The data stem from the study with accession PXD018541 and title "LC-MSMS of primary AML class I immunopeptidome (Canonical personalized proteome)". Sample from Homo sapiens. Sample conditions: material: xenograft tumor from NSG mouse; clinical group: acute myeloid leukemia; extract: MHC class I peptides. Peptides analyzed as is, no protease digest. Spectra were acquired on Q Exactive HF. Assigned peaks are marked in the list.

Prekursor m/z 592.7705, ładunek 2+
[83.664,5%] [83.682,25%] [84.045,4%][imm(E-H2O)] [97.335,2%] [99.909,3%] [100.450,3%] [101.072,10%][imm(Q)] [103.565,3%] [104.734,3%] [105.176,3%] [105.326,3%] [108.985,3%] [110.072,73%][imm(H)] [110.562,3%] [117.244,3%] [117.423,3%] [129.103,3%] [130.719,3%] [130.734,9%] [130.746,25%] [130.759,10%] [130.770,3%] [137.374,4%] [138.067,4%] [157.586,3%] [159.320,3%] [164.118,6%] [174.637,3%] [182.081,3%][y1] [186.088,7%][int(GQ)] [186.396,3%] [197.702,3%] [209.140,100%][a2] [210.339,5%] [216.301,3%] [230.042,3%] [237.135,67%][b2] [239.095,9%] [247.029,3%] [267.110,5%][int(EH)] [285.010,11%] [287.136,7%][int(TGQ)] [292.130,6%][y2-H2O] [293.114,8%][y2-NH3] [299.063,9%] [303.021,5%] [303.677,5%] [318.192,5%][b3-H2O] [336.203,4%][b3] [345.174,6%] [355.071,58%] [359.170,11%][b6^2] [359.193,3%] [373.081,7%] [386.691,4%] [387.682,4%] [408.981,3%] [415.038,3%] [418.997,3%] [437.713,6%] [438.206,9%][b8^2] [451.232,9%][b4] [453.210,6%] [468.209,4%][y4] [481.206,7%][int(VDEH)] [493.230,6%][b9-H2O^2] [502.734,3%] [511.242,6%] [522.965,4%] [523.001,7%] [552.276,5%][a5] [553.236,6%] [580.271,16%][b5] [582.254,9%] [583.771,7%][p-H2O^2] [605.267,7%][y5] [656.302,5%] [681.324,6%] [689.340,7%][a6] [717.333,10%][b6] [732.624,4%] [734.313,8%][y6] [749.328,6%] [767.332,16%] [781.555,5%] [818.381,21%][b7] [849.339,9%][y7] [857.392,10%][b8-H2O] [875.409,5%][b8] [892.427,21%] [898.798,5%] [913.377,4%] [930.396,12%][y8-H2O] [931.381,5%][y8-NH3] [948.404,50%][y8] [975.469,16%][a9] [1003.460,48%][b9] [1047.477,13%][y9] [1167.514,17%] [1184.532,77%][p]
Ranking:
  HVVDEHTGQY (very strong)
Molecular formula: C51H73N15O18 | Calculated monoisotopic mass: 1183.5258 Da | Share of listed intensity explained: 61% | Backbone bonds with an ion: 9 of 9 | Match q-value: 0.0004 | Protein match: Jouberin (AHI1, Q8N157) | Species: Homo sapiens | Neutral mass: 1183.526 Da